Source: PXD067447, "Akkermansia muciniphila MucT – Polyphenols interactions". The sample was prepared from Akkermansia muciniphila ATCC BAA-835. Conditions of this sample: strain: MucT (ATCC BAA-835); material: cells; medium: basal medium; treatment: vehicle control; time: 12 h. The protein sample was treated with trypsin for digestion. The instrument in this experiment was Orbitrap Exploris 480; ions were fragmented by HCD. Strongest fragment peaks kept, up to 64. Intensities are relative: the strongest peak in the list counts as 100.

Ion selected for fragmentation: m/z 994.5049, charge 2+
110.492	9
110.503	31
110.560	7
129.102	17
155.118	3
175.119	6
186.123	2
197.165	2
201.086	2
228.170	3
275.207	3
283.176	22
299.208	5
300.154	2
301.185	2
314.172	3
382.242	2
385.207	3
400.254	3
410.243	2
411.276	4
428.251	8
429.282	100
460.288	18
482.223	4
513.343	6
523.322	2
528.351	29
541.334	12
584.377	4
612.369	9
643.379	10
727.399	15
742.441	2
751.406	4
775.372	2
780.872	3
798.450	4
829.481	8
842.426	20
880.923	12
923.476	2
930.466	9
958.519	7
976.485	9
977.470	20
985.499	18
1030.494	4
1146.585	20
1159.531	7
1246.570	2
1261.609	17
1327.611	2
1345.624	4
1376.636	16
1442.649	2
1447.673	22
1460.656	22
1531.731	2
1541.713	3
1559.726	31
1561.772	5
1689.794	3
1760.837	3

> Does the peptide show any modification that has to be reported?
No, none to report.

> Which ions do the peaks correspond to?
[(275.21, "y2 +KK"), (429.28, "y4 +PG"), (528.35, "y5 +V"), (643.38, "y6 +D"), (742.44, "y7 +V"), (829.48, "y8 +S"), (958.52, "y9 +E"), (1146.59, "y11 +GM"), (1261.61, "y12 +D"), (1376.64, "y13 +D"), (1447.67, "y14 +A"), (1689.79, "y16 +EL"), (1760.84, "y17 +A"), (880.92, "y17++"), (228.17, "b2 +KV"), (299.21, "b3 +A"), (428.25, "b4 +E"), (541.33, "b5 +L"), (612.37, "b6 +A"), (727.40, "b7 +D"), (842.43, "b8 +D"), (1030.49, "b10 +GM"), (1159.53, "b11 +E"), (1246.57, "b12 +S"), (1345.62, "b13 +V"), (1460.66, "b14 +D"), (1559.73, "b15 +V"), (129.10, "y1-H2O"), (410.24, "b4-H2O"), (523.32, "b5-H2O"), (1327.61, "b13-H2O"), (1442.65, "b14-H2O"), (1541.71, "b15-H2O"), (400.25, "a4"), (513.34, "a5"), (584.38, "a6"), (1531.73, "a15"), (985.50, "parent-H2O++"), (186.12, "internal-GK"), (201.09, "internal-AE"), (283.18, "internal-PGK"), (300.15, "internal-VAE"), (314.17, "internal-AEL"), (382.24, "internal-VPGK"), (385.21, "internal-AELA")]

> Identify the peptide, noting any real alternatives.
KVAELADDGMESVDVPGKK
Assignment confidence: near certain, 99%

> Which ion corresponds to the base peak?
At m/z 429.282: y4, corresponding to the last 4 residues (PGKK), charge 1+.

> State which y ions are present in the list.
y2, y4, y5, y6, y7, y8, y9, y11, y12, y13, y14, y16 and y17.

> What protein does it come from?
Transcription termination factor Rho (rho, B2UQ10), residues 62 to 80.

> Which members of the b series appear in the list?
b2, b3, b4, b5, b6, b7, b8, b10, b11, b12, b13, b14 and b15.